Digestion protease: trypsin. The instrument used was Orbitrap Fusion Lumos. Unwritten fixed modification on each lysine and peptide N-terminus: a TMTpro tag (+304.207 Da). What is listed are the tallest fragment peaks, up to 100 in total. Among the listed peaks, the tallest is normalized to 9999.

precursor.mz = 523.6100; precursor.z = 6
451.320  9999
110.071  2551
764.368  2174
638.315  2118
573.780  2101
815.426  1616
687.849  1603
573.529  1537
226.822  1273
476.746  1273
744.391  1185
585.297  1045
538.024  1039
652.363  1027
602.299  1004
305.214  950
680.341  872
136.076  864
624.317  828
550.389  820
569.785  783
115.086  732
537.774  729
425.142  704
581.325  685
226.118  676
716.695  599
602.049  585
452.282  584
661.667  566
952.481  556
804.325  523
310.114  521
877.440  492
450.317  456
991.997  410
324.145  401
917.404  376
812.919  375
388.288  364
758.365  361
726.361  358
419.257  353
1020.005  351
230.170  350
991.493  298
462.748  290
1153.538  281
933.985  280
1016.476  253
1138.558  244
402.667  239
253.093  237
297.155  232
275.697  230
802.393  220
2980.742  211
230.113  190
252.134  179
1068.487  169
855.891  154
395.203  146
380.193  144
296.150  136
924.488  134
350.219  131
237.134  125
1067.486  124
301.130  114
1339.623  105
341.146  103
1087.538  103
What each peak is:
451.320 → y1 +K
550.389 → y2 +V
275.697 → y2²⁺
452.282 → b1 +F
581.325 → b2 +E
652.363 → b3 +A
815.426 → b4 +Y
952.481 → b5 +H
476.746 → b5²⁺
1138.558 → b6 +W
569.785 → b6²⁺
638.315 → b7²⁺ +H
687.849 → b8²⁺ +V
744.391 → b9²⁺ +I
812.919 → b10²⁺ +H
877.440 → b11²⁺ +E
585.297 → b11³⁺
933.985 → b12²⁺ +I
991.493 → b13²⁺ +D
1020.005 → b14²⁺ +G
680.341 → b14³⁺
764.368 → b16³⁺ +HD
924.488 → a5
226.118 → internal PQ
237.134 → internal HV
253.093 → internal HD
296.150 → internal HW-CO
297.155 → internal PQA
301.130 → internal YH
310.114 → internal DGH
324.145 → internal HW
341.146 → internal DPQ
350.219 → internal HVI
380.193 → internal IHE
425.142 → internal DGHD
110.071 → imm(H)
136.076 → imm(Y)
305.214 → cleaved tag
991.997 → b13²⁺ iso1
Best match: FEAYHWHVIHEIDGHDPQAVK (prob. 0.99)
PTMs: only the fixed ones; Precursor mass error: -0.4 ppm; Bond coverage: 17 of 20; Measured neutral mass: 3135.616 Da